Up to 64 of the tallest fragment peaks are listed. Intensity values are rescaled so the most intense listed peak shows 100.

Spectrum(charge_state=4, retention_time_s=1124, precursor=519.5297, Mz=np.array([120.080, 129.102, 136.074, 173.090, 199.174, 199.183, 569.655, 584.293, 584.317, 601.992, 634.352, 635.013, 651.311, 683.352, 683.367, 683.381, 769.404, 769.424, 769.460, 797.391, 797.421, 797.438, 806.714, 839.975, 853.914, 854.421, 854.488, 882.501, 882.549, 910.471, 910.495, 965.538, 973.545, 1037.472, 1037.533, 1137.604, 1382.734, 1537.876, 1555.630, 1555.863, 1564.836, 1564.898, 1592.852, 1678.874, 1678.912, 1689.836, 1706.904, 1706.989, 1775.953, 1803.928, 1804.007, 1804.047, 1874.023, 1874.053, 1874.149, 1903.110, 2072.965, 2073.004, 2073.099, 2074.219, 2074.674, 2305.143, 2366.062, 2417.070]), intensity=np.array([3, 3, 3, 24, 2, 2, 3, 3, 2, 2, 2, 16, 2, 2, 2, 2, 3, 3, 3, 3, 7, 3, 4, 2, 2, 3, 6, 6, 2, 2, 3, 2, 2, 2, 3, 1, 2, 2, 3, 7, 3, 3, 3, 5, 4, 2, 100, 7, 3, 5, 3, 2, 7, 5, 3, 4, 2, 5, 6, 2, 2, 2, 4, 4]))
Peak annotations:
173.090,y2 +PG
634.352,b4
797.421,b5 +Y
910.495,b6 +I
1382.734,b10
1592.852,b12 +PL
1706.904,b13 +N
569.655,b13(3+)
1803.928,b14 +P
601.992,b14(3+)
635.013,b15(3+) +V
683.352,b10-NH3(2+)
1689.836,b13-NH3
769.424,a5
882.501,a6
1678.912,a13
1775.953,a14
136.074,Imm-Y
Match: WRKYYINVCRPLNPVPG - confident
Modifications: none; Chemical formula: C97H147N27O22S; Mass error: -1.8 ppm; Matched intensity: 57%; Cleavages seen: 8 of 16; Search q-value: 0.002; Protein match: Cation-independent mannose-6-phosphate receptor (IGF2R, P11717); Position in protein: 806-822; Species: Homo sapiens

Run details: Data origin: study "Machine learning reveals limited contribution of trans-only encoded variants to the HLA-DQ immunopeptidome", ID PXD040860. The sample material stems from Homo sapiens. Sample details: run type: fraction series; strain: IHW09060; material: HLA-homozygous B lymphoblastoid cells; medium: RPMI with 15% fetal bovine serum and sodium pyruvate; extract: HLA-DQ-bound peptides (SPVL3 antibody affinity eluate); fraction: RP-HPLC fraction 22. No enzymatic digestion preceded the measurement of these peptides. The mass spectrometer used for acquisition was TripleTOF 5600.